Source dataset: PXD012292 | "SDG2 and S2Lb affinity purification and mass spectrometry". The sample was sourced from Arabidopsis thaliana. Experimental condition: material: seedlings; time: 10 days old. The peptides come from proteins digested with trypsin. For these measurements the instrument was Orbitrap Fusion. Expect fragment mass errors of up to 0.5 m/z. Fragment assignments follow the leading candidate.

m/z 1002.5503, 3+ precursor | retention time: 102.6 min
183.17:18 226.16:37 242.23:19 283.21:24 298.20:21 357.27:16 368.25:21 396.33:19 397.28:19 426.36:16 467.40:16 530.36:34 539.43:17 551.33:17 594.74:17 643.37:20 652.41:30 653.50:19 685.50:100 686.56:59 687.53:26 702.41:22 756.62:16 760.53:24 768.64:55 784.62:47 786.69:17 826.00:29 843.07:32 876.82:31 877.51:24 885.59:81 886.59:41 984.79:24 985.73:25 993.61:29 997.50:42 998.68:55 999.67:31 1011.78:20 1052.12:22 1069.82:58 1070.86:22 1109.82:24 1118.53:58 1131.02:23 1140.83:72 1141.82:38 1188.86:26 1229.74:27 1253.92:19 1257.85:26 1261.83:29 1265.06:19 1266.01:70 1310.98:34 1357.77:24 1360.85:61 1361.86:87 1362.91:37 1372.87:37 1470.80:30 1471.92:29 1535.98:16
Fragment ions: 685.50 y6, 885.59 y8 +TV, 998.68 y9 +L, 1069.82 y10 +A, 1140.83 y11 +A, 1253.92 y12 +I, 1310.98 y13 +G, 1535.98 y15 +PQ, 768.64 y15 2+, 242.23 b2 +QL, 539.43 b5 +PIS, 652.41 b6 +L, 1257.85 b11, 1470.80 b13 +VN, 876.82 b16 2+ +PQG, 993.61 b9-NH3, 1052.12 b20-H2O 2+, 1229.74 a11, 784.62 y7 or b14 2+, 886.59 y8 isotope, 999.67 y9 isotope, 1070.86 y10 isotope, 1141.82 y11 isotope, 1471.92 b13 isotope
Candidate: QLPISLTQEC(cam)SVNPQGIAALTVPQSLIK
How sure: 90%
Mods: carbamidomethylation on C10
Calculated monoisotopic mass: 3004.6267 Da
Intensity explained: 44%
Observed mass: 3004.629 Da